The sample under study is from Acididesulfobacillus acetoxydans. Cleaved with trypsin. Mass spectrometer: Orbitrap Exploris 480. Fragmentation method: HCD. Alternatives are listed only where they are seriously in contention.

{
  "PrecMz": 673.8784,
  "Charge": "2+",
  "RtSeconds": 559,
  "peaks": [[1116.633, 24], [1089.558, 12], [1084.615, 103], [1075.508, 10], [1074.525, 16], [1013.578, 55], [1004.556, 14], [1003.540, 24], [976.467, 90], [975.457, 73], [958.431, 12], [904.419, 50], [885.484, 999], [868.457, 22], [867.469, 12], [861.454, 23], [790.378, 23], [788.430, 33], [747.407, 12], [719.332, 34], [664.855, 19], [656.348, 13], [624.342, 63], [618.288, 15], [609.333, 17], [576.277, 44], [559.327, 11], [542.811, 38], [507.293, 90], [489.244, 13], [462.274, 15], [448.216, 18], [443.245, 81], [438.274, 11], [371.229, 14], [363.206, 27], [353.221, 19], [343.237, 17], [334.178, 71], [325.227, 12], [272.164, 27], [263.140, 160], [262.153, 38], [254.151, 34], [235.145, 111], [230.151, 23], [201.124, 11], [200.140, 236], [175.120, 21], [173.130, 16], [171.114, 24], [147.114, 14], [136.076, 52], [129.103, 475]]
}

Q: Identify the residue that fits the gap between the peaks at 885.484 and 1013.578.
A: The match is lysine (K): gap 128.094, residue mass 128.095.

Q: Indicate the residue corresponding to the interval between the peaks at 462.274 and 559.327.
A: The peaks are 97.053 apart, matching proline (P) with residue mass 97.053.

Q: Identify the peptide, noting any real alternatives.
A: VYAKPLVQGESR 99%

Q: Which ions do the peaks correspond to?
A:
| m/z | ion |
|---|---|
| 175.12 | y1 +R |
| 262.15 | y2 +S |
| 448.22 | y4 +GE |
| 576.28 | y5 +Q |
| 788.43 | y7 +LV |
| 885.48 | y8 +P |
| 443.25 | y8^2+ |
| 1013.58 | y9 +K |
| 507.29 | y9^2+ |
| 1084.62 | y10 +A |
| 542.81 | y10^2+ |
| 624.34 | y11^2+ +Y |
| 263.14 | b2 +VY |
| 334.18 | b3 +A |
| 462.27 | b4 +K |
| 559.33 | b5 +P |
| 867.47 | y8-H2O |
| 868.46 | y8-NH3 |
| 235.15 | a2 |
| 200.14 | int AK |
| 363.21 | int YAK |
| 438.27 | int PLVQ |
| 136.08 | imm(Y) |
Another precursor seems to contribute: VATVANATEGEAGR, 2+, precursor 673.34. Ions: b2 171.11, b3 272.16, b4 371.23, y5 489.24, y6 618.29, y7 719.33, y8 790.38, y9 904.42, y10 975.46, y11 1074.53